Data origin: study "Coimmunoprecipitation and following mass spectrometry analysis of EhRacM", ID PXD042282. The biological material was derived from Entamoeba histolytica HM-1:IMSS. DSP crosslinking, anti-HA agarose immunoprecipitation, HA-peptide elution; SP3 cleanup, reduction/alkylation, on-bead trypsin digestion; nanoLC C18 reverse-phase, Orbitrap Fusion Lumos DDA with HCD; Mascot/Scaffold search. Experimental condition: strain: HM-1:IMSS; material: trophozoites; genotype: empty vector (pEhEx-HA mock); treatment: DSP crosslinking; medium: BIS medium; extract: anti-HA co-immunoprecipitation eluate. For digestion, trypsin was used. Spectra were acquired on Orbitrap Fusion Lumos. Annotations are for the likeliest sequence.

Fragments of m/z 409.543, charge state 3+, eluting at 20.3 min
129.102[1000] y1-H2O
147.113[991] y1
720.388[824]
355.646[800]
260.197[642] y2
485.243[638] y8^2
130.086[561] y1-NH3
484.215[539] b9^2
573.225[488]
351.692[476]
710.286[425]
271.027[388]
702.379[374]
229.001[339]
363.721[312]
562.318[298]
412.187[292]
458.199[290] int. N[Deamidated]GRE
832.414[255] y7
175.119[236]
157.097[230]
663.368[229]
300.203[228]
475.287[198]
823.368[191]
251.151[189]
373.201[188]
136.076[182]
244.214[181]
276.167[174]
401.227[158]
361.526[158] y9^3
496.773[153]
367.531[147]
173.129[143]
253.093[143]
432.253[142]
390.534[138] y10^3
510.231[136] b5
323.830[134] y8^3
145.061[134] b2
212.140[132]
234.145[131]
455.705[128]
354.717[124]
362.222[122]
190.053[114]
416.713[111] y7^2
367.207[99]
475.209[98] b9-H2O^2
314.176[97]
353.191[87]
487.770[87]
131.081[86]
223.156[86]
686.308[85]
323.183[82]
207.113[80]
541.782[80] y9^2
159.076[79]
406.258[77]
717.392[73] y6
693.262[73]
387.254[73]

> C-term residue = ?
That is lysine (K).

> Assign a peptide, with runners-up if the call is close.
GSLHN[Deamidated]GREDIK, probability 0.99